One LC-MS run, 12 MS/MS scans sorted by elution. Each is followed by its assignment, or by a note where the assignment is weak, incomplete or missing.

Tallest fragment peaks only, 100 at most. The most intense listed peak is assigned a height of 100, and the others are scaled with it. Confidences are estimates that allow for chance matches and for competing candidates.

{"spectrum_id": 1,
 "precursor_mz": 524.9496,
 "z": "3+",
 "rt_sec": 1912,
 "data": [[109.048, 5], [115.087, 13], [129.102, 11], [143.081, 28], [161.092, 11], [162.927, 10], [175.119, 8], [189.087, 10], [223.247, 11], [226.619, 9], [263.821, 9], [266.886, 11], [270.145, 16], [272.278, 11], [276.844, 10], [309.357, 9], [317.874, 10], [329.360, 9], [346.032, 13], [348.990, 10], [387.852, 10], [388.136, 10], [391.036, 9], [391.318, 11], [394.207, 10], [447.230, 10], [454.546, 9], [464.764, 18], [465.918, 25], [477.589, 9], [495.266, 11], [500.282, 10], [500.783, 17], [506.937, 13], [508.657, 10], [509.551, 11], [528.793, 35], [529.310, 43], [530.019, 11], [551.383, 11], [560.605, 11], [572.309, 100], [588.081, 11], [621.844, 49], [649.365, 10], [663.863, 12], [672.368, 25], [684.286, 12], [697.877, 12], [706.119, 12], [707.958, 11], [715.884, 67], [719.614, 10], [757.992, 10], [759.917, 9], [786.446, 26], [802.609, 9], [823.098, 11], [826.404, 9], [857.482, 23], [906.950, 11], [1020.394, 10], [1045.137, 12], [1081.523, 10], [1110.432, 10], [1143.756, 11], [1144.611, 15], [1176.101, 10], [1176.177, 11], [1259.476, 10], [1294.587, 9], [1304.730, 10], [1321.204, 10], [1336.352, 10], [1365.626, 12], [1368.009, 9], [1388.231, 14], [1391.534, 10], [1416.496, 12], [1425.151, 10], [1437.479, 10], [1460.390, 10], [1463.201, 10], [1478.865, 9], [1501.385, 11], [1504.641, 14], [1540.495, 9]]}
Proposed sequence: no reliable match
Observed mass: 1571.827 Da

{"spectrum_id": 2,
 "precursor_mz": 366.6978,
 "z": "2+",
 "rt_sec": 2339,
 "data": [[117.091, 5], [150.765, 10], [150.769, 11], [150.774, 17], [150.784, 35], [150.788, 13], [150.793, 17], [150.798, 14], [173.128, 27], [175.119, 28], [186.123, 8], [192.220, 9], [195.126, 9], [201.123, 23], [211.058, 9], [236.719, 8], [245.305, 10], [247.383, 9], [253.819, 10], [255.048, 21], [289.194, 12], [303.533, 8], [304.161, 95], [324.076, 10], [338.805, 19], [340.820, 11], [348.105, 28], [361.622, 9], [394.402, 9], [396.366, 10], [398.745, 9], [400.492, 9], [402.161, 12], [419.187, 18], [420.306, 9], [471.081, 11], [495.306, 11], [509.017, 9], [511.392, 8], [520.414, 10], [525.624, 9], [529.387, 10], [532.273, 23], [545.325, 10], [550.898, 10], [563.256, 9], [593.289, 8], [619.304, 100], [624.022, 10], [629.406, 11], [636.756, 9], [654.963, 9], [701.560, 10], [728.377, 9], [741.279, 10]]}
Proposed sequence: LSGAEAGK - very low, 30%
Observed mass: 731.381 Da
Interpreted peaks:
a2 173.13
y2-H2O 186.12
b2 201.12
y6 532.27
y7 619.30

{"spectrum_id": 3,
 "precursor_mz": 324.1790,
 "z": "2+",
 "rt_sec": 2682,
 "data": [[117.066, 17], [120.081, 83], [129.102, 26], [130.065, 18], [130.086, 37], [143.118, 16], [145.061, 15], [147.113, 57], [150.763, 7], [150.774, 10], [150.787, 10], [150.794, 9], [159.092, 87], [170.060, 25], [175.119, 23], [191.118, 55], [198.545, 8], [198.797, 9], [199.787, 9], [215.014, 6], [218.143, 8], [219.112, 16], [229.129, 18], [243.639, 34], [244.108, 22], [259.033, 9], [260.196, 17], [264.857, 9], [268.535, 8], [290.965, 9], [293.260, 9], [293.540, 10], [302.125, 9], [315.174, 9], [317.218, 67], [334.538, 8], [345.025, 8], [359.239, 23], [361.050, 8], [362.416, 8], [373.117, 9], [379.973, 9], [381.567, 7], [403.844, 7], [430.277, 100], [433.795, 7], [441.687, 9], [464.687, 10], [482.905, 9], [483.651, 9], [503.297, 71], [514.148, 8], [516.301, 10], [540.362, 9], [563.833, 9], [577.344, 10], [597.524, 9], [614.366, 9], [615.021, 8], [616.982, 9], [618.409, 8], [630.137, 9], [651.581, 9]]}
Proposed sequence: no reliable match
Observed mass: 646.343 Da

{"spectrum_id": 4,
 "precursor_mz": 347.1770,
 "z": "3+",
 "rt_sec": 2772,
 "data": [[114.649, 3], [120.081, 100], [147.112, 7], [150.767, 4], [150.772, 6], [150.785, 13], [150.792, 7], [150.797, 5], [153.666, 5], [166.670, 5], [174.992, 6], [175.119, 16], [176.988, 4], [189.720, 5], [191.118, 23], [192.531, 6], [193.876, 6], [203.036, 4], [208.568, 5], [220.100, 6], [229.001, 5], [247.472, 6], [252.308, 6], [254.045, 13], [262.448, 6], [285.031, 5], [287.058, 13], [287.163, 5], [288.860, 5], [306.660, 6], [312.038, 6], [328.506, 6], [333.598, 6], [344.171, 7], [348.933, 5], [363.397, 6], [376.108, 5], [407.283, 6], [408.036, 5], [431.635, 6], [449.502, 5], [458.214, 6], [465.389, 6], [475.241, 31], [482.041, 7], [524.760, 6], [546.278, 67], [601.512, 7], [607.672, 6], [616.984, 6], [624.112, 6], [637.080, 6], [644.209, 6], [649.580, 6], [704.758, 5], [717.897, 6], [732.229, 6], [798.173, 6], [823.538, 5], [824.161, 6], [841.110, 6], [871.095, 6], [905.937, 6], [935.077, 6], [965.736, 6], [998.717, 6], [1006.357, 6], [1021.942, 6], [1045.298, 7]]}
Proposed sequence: no peptide assigned
Observed mass: 1038.509 Da

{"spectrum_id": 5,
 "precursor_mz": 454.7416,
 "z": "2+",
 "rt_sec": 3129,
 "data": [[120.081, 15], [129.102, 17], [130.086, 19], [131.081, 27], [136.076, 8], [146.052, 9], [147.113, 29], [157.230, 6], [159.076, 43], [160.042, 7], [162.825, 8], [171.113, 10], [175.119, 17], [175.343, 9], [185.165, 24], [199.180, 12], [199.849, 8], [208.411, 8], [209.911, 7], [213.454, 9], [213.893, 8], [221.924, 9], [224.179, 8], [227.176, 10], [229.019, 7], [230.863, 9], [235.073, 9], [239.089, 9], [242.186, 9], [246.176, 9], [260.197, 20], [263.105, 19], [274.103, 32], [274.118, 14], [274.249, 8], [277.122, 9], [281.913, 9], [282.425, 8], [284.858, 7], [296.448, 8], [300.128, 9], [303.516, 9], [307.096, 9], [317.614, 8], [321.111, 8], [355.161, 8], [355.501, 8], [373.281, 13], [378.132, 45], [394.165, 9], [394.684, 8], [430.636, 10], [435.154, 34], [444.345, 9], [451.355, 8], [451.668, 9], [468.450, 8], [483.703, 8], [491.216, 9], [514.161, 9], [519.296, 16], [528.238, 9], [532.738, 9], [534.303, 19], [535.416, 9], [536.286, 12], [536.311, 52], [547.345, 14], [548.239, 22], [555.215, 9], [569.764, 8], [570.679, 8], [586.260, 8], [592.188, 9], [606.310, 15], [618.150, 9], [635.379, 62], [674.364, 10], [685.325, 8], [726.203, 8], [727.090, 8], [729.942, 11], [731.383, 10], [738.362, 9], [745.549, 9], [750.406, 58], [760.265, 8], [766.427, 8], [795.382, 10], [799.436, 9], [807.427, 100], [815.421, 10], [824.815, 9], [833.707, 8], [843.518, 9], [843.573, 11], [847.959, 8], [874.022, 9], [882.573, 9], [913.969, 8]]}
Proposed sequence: unknown
Observed mass: 907.469 Da

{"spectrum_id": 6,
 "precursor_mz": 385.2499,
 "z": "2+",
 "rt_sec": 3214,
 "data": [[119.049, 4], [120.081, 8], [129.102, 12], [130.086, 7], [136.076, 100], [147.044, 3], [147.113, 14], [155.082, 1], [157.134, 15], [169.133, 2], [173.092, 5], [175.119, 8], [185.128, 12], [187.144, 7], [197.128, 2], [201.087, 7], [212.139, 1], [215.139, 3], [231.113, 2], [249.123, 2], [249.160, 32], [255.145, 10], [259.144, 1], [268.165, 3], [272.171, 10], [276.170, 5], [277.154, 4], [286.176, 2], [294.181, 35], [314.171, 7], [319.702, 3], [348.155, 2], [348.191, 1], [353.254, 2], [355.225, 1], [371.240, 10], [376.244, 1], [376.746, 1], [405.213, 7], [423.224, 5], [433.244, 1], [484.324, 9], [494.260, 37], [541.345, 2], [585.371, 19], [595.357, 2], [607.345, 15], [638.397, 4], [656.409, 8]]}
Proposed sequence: LATLVPR - high, 90%
Modifications: none
Chemical formula: C35H64N10O9
Mass error: -0.7 ppm
Observed mass: 768.485 Da
Residues the ladder does not order: none
Interpreted peaks:
a2 157.13
y1 175.12
b2 185.13
y2-NH3 255.15
b3-H2O 268.17
y2 272.17
b3 286.18
y6-H2O++ 319.70
y3 371.24
p-H2O++ 376.24
y4 484.32
y5 585.37
y6-H2O 638.40
y6 656.41

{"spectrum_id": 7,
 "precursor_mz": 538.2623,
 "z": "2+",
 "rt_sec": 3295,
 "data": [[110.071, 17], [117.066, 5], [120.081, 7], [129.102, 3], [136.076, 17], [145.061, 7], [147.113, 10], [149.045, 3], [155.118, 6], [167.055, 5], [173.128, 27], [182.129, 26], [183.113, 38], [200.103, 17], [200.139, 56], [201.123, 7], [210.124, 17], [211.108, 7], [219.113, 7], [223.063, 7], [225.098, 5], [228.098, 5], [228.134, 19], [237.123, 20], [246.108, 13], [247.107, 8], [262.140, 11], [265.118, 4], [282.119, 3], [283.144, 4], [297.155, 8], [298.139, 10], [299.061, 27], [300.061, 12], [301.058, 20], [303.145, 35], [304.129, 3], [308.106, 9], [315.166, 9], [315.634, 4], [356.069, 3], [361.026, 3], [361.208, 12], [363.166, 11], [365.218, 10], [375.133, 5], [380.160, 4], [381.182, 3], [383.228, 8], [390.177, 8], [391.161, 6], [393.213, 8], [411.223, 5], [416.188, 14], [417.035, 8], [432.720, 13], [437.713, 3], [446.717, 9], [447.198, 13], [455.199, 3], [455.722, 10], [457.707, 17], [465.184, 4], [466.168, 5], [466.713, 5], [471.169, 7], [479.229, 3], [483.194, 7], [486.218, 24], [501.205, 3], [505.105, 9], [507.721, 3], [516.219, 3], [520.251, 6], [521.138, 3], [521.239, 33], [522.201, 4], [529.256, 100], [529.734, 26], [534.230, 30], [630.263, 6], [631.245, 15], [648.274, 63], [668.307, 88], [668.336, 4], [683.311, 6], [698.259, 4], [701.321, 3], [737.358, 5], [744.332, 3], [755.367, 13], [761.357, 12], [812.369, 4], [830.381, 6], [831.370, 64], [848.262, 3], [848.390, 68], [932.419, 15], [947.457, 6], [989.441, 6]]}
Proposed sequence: unknown
Observed mass: 1074.510 Da

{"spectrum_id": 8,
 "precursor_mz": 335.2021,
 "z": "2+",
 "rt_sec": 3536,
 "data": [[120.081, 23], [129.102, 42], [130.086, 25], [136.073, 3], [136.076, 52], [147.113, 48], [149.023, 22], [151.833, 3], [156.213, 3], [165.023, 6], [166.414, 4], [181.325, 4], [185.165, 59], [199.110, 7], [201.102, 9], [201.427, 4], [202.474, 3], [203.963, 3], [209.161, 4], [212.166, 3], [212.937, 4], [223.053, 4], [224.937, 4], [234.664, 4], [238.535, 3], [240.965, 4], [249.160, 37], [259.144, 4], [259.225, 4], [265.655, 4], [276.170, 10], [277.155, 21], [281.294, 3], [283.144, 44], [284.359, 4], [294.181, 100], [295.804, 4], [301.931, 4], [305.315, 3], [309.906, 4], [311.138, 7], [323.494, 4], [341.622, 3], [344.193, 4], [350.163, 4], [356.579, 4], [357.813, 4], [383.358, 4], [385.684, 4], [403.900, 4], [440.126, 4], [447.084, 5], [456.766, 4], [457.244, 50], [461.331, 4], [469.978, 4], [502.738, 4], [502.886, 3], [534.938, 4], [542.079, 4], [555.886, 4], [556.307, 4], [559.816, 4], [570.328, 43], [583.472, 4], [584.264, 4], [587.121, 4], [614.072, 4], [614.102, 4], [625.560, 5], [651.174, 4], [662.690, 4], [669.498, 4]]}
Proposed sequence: none found
Observed mass: 668.390 Da

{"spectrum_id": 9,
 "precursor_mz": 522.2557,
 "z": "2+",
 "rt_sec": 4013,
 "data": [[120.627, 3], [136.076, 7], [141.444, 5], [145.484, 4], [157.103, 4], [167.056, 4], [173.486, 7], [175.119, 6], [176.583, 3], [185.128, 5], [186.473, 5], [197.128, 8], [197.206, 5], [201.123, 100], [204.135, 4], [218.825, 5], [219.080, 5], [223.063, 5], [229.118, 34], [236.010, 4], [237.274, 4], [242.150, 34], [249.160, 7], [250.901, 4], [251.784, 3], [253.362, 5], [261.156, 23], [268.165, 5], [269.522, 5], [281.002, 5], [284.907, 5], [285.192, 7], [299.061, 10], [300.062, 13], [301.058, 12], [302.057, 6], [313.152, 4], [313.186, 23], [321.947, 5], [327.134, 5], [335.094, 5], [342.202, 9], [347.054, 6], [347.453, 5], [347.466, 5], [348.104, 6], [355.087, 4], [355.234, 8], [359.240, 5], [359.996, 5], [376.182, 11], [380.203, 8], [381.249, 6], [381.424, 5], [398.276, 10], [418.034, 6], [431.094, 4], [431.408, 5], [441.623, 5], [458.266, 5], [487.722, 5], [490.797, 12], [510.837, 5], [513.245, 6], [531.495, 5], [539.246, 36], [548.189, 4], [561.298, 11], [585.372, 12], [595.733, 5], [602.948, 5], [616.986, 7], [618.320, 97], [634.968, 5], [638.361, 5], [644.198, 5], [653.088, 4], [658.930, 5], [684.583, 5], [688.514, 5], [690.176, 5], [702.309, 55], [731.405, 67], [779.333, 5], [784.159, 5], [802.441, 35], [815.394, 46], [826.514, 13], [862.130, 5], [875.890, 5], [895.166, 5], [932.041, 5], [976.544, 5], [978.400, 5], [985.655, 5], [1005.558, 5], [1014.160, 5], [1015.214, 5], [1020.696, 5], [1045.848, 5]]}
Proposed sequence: unidentified
Observed mass: 1042.497 Da
Part of the spectrum fits: AGLALGSDIAR [z=2] - y1 175.12, b3 242.15, b4 313.19, y3 359.24, y5 561.30, y6 618.32, y7 731.41, y8 802.44

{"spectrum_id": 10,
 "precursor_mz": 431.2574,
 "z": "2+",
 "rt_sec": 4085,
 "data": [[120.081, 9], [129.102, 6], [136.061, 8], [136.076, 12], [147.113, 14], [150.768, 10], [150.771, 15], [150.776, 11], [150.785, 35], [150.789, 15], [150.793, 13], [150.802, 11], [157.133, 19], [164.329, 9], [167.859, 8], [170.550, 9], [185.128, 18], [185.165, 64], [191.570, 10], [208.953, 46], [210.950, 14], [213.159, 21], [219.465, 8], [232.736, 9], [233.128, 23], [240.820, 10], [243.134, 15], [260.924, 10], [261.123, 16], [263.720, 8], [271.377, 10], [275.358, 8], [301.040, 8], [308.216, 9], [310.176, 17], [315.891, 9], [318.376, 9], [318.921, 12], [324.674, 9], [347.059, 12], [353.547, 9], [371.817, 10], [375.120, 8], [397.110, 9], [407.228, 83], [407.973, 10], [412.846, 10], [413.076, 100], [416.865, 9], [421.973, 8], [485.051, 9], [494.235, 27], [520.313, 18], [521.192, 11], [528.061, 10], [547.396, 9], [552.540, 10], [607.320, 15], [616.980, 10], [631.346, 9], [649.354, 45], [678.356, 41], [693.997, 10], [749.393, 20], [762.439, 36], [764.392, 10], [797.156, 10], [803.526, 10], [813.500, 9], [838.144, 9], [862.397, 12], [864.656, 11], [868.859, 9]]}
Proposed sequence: no reliable match
Observed mass: 860.500 Da

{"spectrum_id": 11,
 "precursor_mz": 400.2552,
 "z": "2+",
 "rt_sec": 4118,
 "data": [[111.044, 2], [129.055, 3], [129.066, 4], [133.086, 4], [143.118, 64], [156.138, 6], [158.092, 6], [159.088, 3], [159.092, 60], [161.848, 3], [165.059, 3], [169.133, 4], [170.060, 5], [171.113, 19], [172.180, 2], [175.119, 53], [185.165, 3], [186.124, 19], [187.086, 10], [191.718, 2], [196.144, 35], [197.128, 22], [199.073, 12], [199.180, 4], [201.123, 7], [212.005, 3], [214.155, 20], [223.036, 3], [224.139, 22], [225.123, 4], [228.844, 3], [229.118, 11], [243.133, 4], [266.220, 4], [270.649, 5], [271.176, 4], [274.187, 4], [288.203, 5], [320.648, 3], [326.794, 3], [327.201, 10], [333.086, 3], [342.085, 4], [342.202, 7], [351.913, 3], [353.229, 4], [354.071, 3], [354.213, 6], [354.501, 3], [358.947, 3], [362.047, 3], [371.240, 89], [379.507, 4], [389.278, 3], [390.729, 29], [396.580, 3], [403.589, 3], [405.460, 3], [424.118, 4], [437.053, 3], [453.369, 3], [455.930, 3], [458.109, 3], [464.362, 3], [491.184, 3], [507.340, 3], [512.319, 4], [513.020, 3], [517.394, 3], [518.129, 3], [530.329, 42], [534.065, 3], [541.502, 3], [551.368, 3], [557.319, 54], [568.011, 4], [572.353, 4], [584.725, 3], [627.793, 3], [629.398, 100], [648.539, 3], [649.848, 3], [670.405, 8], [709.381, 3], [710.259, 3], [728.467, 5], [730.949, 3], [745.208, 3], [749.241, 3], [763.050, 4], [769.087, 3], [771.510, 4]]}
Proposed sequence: AVVELLR - moderate, 75%
Observed mass: 798.496 Da
Interpreted peaks:
a2 143.12
y1-NH3 158.09
b2 171.11
y1 175.12
y2-NH3 271.18
y2 288.20
VEL internal 342.20
y4-H2O 512.32
y4 530.33
y5 629.40
y6 728.47

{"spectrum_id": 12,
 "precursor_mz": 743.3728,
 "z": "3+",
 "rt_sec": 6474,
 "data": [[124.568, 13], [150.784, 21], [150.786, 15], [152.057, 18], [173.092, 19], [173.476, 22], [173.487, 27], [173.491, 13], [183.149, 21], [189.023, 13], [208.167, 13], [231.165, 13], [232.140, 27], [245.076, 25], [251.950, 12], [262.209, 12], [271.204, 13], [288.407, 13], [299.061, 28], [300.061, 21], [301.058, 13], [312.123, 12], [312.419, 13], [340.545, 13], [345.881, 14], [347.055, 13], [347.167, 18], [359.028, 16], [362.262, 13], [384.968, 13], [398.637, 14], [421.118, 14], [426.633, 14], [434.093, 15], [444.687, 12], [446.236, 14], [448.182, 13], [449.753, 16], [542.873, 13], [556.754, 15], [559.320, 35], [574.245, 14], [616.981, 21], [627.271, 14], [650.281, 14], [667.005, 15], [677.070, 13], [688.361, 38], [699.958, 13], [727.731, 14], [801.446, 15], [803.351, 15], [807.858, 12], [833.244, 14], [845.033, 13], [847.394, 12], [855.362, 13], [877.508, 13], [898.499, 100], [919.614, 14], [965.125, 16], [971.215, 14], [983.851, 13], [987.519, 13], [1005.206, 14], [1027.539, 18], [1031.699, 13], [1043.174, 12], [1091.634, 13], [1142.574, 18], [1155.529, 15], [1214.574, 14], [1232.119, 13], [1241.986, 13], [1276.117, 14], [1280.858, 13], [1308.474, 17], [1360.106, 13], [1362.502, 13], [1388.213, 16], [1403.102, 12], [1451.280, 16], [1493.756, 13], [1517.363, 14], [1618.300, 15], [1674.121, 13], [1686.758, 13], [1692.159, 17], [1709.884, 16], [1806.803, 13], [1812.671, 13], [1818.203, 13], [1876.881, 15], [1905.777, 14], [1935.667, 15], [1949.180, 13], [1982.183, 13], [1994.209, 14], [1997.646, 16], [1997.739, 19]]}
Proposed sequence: unknown
Observed mass: 2227.097 Da

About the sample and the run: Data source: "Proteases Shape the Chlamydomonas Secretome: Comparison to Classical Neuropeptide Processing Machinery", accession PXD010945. The sample originates from Chlamydomonas reinhardtii. Enzyme: trypsin. The instrument used was Orbitrap Fusion.